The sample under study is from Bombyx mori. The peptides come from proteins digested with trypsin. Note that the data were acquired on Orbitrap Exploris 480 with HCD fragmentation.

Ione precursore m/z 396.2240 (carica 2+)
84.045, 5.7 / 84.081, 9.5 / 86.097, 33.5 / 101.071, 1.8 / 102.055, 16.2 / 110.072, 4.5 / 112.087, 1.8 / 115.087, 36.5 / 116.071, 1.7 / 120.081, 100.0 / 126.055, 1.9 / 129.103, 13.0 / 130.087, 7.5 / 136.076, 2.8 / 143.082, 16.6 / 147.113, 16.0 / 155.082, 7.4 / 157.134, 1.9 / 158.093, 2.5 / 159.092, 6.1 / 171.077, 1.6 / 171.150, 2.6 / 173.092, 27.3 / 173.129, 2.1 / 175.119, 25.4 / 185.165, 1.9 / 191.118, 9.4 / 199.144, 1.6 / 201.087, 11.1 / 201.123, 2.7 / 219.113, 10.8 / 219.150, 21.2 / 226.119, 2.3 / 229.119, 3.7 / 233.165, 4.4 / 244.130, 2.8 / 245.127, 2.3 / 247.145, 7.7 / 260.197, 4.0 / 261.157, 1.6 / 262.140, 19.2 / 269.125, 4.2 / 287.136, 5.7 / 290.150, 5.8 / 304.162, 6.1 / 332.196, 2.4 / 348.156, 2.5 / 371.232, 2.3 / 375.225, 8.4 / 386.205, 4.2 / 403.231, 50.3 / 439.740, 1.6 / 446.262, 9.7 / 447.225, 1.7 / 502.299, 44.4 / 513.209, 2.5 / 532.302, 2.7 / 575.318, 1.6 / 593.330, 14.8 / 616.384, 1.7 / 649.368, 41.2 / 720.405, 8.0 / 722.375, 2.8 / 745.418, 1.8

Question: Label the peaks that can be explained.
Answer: y1 +R at 175.119, y2 +E at 304.162, y3 +V at 403.231, y4 +V at 502.299, y5 +F at 649.368, y6 +A at 720.405, b2 +AA at 143.082, b3 +F at 290.150, y1-NH3 at 158.093, y2-NH3 at 287.136, y3-NH3 at 386.205, a2 at 115.087, internal VV-CO at 171.150, internal AF-CO at 191.118, internal VV at 199.144, internal VE-CO at 201.123, internal AF at 219.113, internal FV-CO at 219.150, internal VE at 229.119, internal FV at 247.145, E-H2O immonium at 84.045, E immonium at 102.055, R-NH3 immonium at 112.087, F immonium at 120.081

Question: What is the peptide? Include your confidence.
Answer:
1) AAFVVER (very strong, 99%)

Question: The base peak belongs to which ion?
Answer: At m/z 120.081 the ion is F immonium, which denotes the immonium ion of phenylalanine.

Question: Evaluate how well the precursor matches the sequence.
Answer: The expected m/z is 396.2241, making the error -0.4 ppm.

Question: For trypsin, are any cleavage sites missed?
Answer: None.

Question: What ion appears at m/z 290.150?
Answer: At m/z 290.150 the ion is b3, which denotes the first 3 residues (AAF), charge 1+.